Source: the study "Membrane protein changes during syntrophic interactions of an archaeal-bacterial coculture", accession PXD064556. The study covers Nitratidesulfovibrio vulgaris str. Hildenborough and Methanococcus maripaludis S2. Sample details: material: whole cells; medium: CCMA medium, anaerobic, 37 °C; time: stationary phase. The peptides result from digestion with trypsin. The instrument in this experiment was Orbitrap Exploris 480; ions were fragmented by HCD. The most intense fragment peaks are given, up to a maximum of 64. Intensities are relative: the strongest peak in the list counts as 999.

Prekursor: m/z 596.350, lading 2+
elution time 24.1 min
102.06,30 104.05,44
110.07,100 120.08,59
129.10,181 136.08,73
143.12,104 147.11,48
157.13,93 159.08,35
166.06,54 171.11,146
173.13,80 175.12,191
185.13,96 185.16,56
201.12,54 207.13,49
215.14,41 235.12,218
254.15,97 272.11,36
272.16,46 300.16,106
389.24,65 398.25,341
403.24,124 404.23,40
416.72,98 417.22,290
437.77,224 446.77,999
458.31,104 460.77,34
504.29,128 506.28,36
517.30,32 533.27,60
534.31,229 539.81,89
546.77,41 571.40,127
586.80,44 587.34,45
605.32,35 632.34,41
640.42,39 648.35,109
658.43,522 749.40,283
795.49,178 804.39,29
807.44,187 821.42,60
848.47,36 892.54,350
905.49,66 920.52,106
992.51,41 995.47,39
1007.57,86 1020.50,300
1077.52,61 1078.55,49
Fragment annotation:
446.77,y8 2+
658.43,y6
892.54,y8
398.25,y7 2+
437.77,y8-H2O 2+
235.12,int. PH
175.12,y1
795.49,y7
171.11,int. LG
504.29,y9 2+
571.40,y5
300.16,b3
143.12,int. LG-CO
458.31,y4
110.07,immonium H
185.13,b2
157.13,a2
539.81,y10 2+
1007.57,y9
173.13,int. SL-CO
389.24,y7-H2O 2+
201.12,int. SL
207.13,int. PH-CO
272.16,a3
587.34,parent-H2O 2+
640.42,y6-H2O
Proposed peptide: LADPHSLGLIR
Estimated confidence: 0.99
Modifications: none
Calculated mass: 1190.6772 Da
Share of listed intensity explained: 59%
Backbone bonds with an ion: 8 of 10
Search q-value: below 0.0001
Source protein: glycogen phosphorylase (DVU_2349, Q729K1)
Organism: Nitratidesulfovibrio vulgaris